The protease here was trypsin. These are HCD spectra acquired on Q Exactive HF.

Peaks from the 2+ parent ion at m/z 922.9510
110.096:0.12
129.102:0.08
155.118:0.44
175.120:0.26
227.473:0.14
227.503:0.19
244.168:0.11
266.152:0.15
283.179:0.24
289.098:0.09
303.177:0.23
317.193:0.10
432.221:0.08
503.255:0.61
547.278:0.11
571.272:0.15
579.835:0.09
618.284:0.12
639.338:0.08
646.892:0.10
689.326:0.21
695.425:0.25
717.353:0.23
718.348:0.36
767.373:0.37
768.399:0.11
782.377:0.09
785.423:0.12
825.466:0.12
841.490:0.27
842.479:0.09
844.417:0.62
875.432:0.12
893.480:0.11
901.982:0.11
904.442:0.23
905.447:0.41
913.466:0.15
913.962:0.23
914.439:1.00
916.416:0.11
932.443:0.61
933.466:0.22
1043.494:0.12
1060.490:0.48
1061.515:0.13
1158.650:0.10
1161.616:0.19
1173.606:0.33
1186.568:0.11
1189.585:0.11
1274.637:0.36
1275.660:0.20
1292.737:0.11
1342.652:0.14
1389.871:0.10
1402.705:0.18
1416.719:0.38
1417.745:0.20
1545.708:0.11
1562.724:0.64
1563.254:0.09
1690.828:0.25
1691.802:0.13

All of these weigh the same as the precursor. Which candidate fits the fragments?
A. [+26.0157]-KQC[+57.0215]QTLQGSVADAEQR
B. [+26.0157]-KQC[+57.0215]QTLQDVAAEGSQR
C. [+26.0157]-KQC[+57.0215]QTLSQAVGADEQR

Answer: A
Count of matched b and y ions: 18 for A, 13 for B and 12 for C.

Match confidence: 85%
Peaks accounted for:
| m/z | ion |
|---|---|
| 155.118 | b1 |
| 175.120 | y1 |
| 266.152 | b2-NH3 |
| 283.179 | b2 |
| 289.098 | int. QC[+57.0215] |
| 303.177 | y2 |
| 432.221 | y3 |
| 503.255 | y4 |
| 571.272 | b4 |
| 618.284 | y5 |
| 689.326 | y6 |
| 767.373 | b6-H2O |
| 875.432 | y8 |
| 913.466 | b7 |
| 913.962 | precursor-H2O(2+) |
| 914.439 | precursor-NH3(2+) |
| 932.443 | y9 |
| 1043.494 | y10-NH3 |
| 1060.490 | y10 |
| 1173.606 | y11 |
| 1274.637 | y12 |
| 1342.652 | b12 |
| 1402.705 | y13 |
| 1545.708 | y14-NH3 |
| 1562.724 | y14 |